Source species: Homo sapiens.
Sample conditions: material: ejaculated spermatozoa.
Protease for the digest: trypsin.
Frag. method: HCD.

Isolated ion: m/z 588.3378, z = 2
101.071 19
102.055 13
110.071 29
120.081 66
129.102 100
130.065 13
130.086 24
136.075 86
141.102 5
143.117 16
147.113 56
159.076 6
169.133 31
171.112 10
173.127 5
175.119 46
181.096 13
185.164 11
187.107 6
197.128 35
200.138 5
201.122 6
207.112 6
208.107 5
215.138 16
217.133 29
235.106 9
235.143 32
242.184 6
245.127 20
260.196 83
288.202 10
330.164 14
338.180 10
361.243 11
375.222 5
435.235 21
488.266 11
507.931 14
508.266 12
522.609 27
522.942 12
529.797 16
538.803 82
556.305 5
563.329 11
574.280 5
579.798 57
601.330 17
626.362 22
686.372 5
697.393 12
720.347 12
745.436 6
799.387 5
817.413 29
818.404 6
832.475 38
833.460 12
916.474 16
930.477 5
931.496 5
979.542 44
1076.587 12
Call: VPFSELKDIK 0.99
PTMs: none; Monoisotopic mass: 1174.6598 Da; Share of listed intensity explained: 47%; Cleavages seen: 7 of 9; Source protein: Carboxypeptidase A5 (CPA5, Q8WXQ8); Position in protein: 84-93; Order not shown by the fragments: E5-K7
Assignments: 102.055 (E immonium), 120.081 (F immonium), 129.102 (y1-H2O), 130.086 (y1-NH3), 147.113 (y1), 169.133 (a2), 197.128 (b2), 242.184 (y2-H2O), 260.196 (y2), 330.164 (SEL internal), 375.222 (y3), 529.797 (y9-H2O^2+), 538.803 (y9^2+), 745.436 (y6), 832.475 (y7), 916.474 (b8), 979.542 (y8), 1076.587 (y9)